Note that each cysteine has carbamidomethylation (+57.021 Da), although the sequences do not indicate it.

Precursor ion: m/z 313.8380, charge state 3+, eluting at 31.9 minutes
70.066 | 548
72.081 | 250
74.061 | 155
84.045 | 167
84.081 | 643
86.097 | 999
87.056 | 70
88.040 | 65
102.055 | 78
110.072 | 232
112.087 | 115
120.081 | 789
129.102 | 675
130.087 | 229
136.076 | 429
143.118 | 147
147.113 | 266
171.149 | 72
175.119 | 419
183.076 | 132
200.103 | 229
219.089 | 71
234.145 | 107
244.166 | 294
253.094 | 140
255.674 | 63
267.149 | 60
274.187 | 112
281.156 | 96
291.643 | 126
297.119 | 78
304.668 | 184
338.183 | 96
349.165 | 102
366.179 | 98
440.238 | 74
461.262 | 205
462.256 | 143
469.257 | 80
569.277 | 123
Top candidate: SGLIEHQR 65%
Observed mass: 938.492 Da
Peaks accounted for: E-H2O immonium = 84.045; L/I immonium = 86.097; E immonium = 102.055; H immonium = 110.072; R-NH3 immonium = 112.087; y1 = 175.119; y3 = 440.238; y4 = 569.277

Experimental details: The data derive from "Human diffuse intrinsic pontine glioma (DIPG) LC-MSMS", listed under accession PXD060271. The sample was sourced from Homo sapiens. The digest was prepared with trypsin. The instrument in this experiment was Q Exactive HF; ions were fragmented by HCD.